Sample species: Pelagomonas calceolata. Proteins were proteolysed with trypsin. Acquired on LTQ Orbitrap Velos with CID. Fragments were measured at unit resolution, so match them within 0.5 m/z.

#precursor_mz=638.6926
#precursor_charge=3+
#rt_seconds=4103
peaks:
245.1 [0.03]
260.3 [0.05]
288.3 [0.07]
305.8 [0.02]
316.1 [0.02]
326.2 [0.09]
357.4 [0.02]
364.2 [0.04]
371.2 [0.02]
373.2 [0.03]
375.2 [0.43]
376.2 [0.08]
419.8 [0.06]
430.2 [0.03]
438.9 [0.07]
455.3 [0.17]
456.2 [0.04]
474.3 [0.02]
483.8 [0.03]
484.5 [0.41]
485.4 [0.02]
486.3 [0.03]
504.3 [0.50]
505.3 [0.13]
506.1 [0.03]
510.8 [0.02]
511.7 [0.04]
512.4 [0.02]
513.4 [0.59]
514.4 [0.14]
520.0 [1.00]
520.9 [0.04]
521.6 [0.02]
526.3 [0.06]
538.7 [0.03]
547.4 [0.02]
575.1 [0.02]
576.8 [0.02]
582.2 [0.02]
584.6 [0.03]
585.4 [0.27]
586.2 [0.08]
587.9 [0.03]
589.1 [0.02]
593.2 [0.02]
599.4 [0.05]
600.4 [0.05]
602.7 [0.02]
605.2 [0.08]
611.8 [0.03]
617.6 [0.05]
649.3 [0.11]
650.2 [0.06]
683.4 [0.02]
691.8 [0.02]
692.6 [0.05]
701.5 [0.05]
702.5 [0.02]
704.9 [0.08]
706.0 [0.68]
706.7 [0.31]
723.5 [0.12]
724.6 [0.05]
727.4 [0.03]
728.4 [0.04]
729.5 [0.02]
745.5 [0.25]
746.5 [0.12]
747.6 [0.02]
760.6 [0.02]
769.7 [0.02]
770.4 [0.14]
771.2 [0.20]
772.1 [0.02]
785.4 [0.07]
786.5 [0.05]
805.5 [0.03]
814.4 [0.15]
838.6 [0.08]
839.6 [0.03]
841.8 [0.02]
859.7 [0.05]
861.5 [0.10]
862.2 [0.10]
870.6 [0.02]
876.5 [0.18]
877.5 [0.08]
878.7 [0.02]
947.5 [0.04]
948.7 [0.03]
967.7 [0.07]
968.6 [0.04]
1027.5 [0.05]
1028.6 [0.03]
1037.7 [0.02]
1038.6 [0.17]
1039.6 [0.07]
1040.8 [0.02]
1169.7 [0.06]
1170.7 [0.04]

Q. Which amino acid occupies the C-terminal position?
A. R, arginine.

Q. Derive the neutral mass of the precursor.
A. 1913.056 Da, i.e. (m/z − 1.00728) × 3.

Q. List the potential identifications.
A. [TMT6plex]-ALVPLDEAMQIESLR [near certain]

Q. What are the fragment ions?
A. 520.0 is b8^2; 706.0 is b11^2; 513.4 is b3; 504.3 is y4; 375.2 is y3; 484.5 is b7^2; 585.4 is b9^2; 745.5 is y6; 876.5 is y7; 1038.6 is b8; 814.4 is b13^2; 514.4 is b3 13C; 770.4 is b12^2; 505.3 is y4 13C; 746.5 is y6 13C; 723.5 is b5; 649.3 is b10^2; 861.5 is b14-H2O^2; 376.2 is y3 13C; 877.5 is y7 13C; 838.6 is b6; 1039.6 is b8 13C; 967.7 is b7; 438.9 is y7^2; 288.3 is y2; 1169.7 is b9; 724.6 is b5 13C; 600.4 is y5-NH3; 599.4 is y5-H2O; 701.5 is y12^2; 947.5 is y8; 968.6 is b7 13C; 728.4 is y6-NH3; 1170.7 is b9 13C; 839.6 is b6 13C; 486.3 is y4-H2O; 727.4 is y6-H2O; 948.7 is y8 13C; 729.5 is y6-NH3 13C

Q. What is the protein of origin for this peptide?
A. Alanine--tRNA ligase (PCAL00307_LOCUS6608, A0A7S4E571), residues 767 to 781 (shared; other genes: 1).

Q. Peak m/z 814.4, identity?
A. m/z 814.4 is assigned as b13^2, that is, the first 13 residues (ALVPLDEAMQIES), charge 2+.

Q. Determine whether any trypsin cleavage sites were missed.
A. No missed sites.